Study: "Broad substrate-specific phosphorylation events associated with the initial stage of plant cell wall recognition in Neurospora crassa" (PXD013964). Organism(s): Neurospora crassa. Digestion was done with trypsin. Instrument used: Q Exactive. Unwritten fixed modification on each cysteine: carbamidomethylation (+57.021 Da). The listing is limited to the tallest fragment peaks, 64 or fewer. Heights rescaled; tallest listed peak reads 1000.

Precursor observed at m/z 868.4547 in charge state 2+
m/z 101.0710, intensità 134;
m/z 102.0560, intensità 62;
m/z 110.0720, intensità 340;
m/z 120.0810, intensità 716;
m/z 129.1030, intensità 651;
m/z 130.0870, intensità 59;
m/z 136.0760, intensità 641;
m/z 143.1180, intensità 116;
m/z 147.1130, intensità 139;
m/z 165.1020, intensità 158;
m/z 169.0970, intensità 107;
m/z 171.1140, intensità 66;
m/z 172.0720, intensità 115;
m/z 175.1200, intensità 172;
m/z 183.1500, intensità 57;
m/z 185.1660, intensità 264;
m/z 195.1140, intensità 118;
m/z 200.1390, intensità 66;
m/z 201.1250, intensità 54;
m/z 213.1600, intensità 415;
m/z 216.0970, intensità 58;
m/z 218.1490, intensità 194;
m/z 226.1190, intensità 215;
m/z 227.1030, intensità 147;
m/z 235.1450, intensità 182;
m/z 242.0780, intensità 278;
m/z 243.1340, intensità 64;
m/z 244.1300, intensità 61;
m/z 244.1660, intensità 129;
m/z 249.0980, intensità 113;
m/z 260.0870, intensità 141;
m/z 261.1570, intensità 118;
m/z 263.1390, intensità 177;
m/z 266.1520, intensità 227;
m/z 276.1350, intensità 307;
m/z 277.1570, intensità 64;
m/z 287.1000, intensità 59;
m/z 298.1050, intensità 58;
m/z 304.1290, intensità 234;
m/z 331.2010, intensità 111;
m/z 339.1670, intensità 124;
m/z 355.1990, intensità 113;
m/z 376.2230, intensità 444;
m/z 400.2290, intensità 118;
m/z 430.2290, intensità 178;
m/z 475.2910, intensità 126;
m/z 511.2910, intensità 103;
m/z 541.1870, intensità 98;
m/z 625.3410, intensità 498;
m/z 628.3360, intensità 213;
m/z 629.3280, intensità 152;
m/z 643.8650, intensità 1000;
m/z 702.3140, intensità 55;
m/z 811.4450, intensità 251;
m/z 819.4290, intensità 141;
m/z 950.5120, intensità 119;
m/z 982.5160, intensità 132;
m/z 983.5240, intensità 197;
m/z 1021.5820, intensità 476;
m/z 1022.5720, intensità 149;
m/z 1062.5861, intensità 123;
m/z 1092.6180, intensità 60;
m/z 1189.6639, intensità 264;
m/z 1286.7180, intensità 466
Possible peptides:
#1 SSFQPPAPISVPQPQR, 90%
Mods: none | Mass error: -6.0 ppm | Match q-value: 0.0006 | Taxon: Neurospora crassa
Ion assignments: 175.1200 y1 +R, 400.2290 y3 +PQ, 625.3410 y5 +PQ, 811.4450 y7 +SV, 1021.5820 y9 +PI, 511.2910 y9(2+), 1092.6180 y10 +A, 1189.6639 y11 +P, 1286.7180 y12 +P, 643.8650 y12(2+), 304.1290 b3-H2O, 266.1520 internal PPA, 101.0710 imm(Q), 120.0810 imm(F)